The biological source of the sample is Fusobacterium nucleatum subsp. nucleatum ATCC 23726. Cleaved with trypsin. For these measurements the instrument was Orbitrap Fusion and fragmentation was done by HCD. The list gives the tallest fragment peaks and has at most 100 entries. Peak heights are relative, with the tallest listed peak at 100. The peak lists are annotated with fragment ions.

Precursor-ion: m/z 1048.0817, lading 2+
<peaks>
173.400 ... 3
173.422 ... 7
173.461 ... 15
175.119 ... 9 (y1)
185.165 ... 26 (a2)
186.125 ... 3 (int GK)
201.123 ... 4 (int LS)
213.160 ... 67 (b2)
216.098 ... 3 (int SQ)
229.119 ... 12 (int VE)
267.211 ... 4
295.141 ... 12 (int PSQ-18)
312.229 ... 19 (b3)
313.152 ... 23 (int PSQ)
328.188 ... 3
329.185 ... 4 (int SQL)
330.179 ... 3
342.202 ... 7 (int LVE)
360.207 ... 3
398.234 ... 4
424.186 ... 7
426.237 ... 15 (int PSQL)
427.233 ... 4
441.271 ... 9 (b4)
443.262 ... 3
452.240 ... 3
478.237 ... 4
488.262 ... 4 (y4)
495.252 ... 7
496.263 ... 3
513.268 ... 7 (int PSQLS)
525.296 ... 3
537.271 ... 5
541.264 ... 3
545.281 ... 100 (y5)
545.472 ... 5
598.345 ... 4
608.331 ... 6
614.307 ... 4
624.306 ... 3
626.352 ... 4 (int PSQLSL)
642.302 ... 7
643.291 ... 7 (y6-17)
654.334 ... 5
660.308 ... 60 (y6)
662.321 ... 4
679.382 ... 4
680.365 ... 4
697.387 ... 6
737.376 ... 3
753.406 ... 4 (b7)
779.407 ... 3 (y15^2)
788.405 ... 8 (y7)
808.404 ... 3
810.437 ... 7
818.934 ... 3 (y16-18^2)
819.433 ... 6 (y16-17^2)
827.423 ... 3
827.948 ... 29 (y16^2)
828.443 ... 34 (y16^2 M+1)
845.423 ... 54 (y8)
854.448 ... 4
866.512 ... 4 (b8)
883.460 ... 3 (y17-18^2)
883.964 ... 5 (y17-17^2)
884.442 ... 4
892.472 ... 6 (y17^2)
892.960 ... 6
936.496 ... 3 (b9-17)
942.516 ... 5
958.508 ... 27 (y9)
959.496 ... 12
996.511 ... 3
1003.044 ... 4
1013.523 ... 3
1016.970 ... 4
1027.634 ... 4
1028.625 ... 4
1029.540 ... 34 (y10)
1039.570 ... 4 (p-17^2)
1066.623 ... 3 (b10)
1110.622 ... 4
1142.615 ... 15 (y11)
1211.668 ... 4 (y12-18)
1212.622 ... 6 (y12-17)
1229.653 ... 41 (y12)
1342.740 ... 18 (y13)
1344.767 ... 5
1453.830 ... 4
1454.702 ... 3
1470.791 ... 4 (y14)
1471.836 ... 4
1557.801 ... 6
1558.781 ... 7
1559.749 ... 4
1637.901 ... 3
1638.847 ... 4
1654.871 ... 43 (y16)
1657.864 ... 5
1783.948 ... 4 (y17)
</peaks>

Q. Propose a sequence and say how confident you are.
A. VLVEPSQLSLAIGKN[Deamidated]GQNAR
Confidence: confident

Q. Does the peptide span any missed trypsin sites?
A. The missed-cleavage count is 1, with no cut after K14.

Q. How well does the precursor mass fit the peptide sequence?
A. Compared with the calculated m/z (1048.0789), the error amounts to +2.6 ppm.

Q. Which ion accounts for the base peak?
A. The ion at m/z 545.281 is y5, corresponding to the last 5 residues (GQNAR), charge 1+.

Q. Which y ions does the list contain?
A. y1, y4, y5, y6, y7, y8, y9, y10, y11, y12, y13, y14, y15, y16 and y17.